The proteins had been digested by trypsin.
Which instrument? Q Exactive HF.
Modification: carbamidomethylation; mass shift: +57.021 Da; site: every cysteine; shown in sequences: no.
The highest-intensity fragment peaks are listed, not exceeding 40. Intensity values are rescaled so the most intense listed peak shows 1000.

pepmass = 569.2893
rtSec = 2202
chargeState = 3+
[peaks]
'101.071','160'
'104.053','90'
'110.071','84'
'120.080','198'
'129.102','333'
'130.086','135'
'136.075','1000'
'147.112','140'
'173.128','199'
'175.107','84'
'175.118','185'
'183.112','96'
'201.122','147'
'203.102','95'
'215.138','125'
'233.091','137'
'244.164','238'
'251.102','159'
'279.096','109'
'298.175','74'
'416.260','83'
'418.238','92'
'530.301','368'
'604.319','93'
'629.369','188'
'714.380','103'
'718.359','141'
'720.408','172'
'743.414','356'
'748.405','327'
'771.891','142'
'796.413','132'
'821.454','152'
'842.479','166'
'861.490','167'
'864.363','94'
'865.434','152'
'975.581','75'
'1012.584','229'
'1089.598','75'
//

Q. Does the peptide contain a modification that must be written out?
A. No reportable modification.

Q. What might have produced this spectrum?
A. YDDGDKGLVNVNQLR
Estimated confidence: confident, 99%

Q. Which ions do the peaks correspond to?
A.
imm Y 136.075
y(4) 530.301
y(6) 743.414
y(9) 1012.584
y(5) 629.369
y(1) 175.118
y(7) 842.479
imm Q 101.071
a(2) 251.102
y(14)^2 771.891
b(2) 279.096
y(13)^2 714.380
b(8) 864.363
y(3) 416.260

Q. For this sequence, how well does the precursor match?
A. Calculated m/z 569.2883 implies an error of +1.7 ppm.

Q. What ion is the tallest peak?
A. Assignment for m/z 136.075: imm Y, i.e. the immonium ion of tyrosine.